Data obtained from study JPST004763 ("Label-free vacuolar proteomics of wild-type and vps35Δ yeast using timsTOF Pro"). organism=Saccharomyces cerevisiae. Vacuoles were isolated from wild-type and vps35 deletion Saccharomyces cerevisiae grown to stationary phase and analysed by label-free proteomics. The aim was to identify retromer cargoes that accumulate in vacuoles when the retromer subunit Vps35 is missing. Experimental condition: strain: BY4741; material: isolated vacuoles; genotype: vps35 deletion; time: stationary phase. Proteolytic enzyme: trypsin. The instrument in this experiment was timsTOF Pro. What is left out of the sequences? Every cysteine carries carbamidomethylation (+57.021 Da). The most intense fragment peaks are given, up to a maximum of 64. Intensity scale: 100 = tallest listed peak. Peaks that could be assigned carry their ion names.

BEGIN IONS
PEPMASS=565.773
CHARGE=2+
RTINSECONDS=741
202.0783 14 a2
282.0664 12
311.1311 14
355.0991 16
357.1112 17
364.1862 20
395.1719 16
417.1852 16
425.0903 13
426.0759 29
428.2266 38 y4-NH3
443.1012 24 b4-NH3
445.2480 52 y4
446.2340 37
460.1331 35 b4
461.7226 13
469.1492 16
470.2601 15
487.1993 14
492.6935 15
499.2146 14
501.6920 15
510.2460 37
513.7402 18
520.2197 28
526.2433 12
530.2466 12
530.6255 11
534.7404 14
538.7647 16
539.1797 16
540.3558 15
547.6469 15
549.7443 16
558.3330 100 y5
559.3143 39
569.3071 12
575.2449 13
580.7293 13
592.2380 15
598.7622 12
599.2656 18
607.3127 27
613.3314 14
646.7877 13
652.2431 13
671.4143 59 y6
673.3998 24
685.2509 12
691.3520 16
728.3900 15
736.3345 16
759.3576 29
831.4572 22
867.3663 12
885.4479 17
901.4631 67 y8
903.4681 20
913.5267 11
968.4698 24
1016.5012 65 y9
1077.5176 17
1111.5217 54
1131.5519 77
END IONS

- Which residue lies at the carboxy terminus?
  R = arginine.

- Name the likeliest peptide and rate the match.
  {"NDDDIINGVR": 0.99}